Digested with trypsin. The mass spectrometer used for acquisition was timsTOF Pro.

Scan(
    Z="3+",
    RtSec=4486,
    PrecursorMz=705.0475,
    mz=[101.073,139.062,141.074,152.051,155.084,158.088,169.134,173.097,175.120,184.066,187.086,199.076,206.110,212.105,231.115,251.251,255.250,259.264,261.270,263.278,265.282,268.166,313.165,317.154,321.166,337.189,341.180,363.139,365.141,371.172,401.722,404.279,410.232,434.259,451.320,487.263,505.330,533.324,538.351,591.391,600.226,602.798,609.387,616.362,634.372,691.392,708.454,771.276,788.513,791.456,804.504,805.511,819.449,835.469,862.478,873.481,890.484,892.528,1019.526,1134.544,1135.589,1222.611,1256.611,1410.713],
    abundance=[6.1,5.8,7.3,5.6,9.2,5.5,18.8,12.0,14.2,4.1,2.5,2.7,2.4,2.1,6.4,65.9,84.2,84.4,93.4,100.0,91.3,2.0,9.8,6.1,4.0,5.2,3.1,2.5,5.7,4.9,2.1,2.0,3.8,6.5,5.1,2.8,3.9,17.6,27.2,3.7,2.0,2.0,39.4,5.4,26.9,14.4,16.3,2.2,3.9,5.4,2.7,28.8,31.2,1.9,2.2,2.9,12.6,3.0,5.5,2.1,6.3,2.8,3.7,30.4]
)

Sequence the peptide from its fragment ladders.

The precursor at m/z 705.0475 with charge 3+ has a neutral mass of 2112.121 Da.

Reading from the C-terminal end, the y series starts at water plus a proton (19.018):
y1 451.320: +432.302 = K(+304.21)
y2 538.351: +87.031 = S
y3 609.387: +71.036 = A
y4 708.454: +99.067 = V
y5 805.511: +97.057 = P
y6 892.528: +87.017 = S
Intact peptide (MH+) less the final y ion: 1220.60 = a gap of unknown composition

b fragments, read from the N-terminus, starting with one proton (1.007):
b1 434.259: +433.252 = E with the terminal +304.21
b2 533.324: +99.065 = V
b3 634.372: +101.048 = T
b4 691.392: +57.020 = G
b5 819.449: +128.057 = Q
b6 890.484: +71.035 = A
b7 1019.526: +129.042 = E
b8 1134.544: +115.018 = D

Between the cleavages of b 1134.544 and y 892.528, by the precursor mass: 87.06 = S

The peptide (tmtpro)-EVTGQAEDSSPVASK(tmtpro) is the match, with a theoretical mass of 2112.120 Da.

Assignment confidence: 0.99
Peak labels: internal PVA = 268.17, b1 = 434.26, y1 = 451.32, a2 = 505.33, b2 = 533.32, y2 = 538.35, y3 = 609.39, b3-H2O = 616.36, b3 = 634.37, b4 = 691.39, y4 = 708.45, a5 = 791.46, y5 = 805.51, b5 = 819.45, b6 = 890.48, y6 = 892.53, b7 = 1019.53, b8 = 1134.54